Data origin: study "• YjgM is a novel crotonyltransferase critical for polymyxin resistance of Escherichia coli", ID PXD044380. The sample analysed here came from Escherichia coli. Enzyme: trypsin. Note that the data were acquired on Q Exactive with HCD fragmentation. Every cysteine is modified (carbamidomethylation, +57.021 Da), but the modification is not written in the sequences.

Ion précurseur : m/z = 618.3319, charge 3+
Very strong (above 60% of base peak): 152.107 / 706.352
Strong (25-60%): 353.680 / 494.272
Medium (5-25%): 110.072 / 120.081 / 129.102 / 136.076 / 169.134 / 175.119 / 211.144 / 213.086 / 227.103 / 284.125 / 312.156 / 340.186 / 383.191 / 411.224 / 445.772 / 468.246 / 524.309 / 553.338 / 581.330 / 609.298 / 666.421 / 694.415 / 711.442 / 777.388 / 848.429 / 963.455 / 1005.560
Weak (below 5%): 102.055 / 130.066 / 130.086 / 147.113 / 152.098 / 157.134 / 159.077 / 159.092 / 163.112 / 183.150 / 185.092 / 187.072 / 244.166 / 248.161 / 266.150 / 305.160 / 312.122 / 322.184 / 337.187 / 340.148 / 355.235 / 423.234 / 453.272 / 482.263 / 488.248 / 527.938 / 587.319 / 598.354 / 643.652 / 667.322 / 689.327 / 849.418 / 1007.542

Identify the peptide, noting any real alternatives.
* IPELAGIK[+68.0262]DAAPDATFR	99%

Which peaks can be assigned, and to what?
E immonium 102.06
F immonium 120.08
DA-CO internal 159.08
y1+ 175.12
a2+ 183.15
PD-CO internal 185.09
DA internal 187.07
b2+ 211.14
PD internal 213.09
PE internal 227.10
APD internal 284.13
y2-NH3+ 305.16
K[+68.0262]D internal 312.16
y2+ 322.18
b3+ 340.19
y6++ 353.68
LAGI internal 355.24
K[+68.0262]DA internal 383.19
PELA internal 411.22
y3+ 423.23
b8++ 445.77
b4+ 453.27
PELAG internal 468.25
GIK[+68.0262]D internal 482.26
y4+ 494.27
b5+ 524.31
a6+ 553.34
b6+ 581.33
y5+ 609.30
a7+ 666.42
y6-NH3+ 689.33
b7+ 694.42
y6+ 706.35
y7+ 777.39
y8+ 848.43
y9+ 963.46
b9+ 1005.56

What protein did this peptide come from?
NADH-quinone oxidoreductase subunit G (nuoG, Q8XCX2), residues 680 to 696.

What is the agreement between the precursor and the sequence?
The calculated value is m/z 618.3316, and the resulting error is +0.4 ppm.

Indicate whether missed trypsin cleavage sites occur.
None were missed.